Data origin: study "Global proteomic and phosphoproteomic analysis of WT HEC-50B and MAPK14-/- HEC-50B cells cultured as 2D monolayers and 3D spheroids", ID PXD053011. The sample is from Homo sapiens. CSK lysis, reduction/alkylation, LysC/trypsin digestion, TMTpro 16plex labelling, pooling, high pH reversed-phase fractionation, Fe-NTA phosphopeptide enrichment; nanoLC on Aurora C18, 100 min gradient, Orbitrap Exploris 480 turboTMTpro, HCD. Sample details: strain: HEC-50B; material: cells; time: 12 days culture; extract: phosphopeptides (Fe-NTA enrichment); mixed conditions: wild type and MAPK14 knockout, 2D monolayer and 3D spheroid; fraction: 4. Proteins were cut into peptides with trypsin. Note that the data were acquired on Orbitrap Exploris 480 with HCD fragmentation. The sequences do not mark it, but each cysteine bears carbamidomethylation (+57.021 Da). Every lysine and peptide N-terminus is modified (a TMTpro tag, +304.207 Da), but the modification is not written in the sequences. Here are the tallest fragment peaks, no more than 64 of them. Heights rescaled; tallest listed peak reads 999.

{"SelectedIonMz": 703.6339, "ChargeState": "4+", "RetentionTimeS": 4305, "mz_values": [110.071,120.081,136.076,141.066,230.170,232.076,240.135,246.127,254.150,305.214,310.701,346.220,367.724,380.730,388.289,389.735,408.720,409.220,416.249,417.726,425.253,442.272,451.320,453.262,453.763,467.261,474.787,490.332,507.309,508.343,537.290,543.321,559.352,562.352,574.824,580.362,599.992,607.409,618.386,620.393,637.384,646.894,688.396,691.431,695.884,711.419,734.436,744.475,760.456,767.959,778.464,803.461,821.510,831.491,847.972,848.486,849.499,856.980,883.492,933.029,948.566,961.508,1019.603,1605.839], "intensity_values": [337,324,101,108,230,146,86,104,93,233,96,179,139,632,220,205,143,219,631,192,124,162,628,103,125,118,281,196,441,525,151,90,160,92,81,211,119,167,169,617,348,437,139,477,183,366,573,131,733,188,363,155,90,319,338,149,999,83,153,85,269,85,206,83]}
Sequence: TTLASAVACLEGKS(ph)PGEK
Estimated confidence: very high
Not ruled out: -
Modified residues: phosphorylation on S14
Elemental formula: C100[13C]21H207N24[15N]6O40PS
Mass error: -0.2 ppm
Explained intensity: 57%
Protein's organism: Homo sapiens
Fragment ions:
m/z 232.076: int(AC)
m/z 305.214: tag ion
m/z 367.724: y4++
m/z 451.320: y1
m/z 490.332: int(GK)
m/z 507.309: b2
m/z 562.352: y2-H2O
m/z 580.362: y2
m/z 618.386: y6-H3PO4++
m/z 620.393: b3
m/z 637.384: y3
m/z 646.894: y7-H3PO4++
m/z 691.431: b4
m/z 695.884: y7++
m/z 711.419: y8-H3PO4++
m/z 734.436: y4
m/z 760.456: b5-H2O
m/z 767.959: y9-H3PO4++
m/z 778.464: b5
m/z 803.461: y5-H3PO4
m/z 821.510: a6
m/z 831.491: b6-H2O
m/z 847.972: y10-H3PO4++
m/z 849.499: b6
m/z 883.492: y11-H3PO4++
m/z 933.029: y12-H3PO4++
m/z 948.566: b7
m/z 1019.603: b8